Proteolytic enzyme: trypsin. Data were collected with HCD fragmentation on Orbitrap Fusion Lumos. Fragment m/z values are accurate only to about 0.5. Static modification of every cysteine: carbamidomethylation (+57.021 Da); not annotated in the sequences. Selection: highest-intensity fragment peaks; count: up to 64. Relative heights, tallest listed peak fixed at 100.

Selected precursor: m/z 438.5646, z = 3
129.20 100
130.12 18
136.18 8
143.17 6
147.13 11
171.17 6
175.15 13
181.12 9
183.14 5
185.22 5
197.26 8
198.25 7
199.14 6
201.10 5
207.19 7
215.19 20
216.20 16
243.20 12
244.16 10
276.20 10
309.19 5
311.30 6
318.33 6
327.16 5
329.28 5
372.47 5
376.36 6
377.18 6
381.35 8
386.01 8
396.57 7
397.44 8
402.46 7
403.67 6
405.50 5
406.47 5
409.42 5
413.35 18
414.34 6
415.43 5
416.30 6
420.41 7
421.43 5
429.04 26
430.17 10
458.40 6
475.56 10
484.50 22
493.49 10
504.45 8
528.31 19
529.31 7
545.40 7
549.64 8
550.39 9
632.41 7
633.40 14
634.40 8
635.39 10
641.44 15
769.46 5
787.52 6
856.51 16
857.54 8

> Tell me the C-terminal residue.
Arginine, i.e. R.

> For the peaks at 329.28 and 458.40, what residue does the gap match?
Spacing 129.12 -> glutamate (E), residue mass 129.04.

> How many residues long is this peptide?
Residues: 11.

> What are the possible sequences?
SKLESQLDHTR [almost certain]

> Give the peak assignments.
y1 (175.15) | y3++ (207.19) | y2 (276.20) | b3-H2O (311.30) | b3 (329.28) | y3 (413.35) | y3 M+1 (414.34) | y7++ (429.04) | b4 (458.40) | y8-H2O++ (484.50) | y8++ (493.49) | y4 (528.31) | y4 M+1 (529.31) | b5 (545.40) | y5 (641.44) | y6 (769.46) | y7 (856.51) | y7 M+1 (857.54)

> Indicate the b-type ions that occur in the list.
b3, b4 and b5.

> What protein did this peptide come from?
Uncharacterized protein (A0A913XCH2), residues 1615 to 1625 (not unique: other genes encoding it, 1).

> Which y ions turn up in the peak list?
y1, y2, y3, y4, y5, y6, y7 and y8.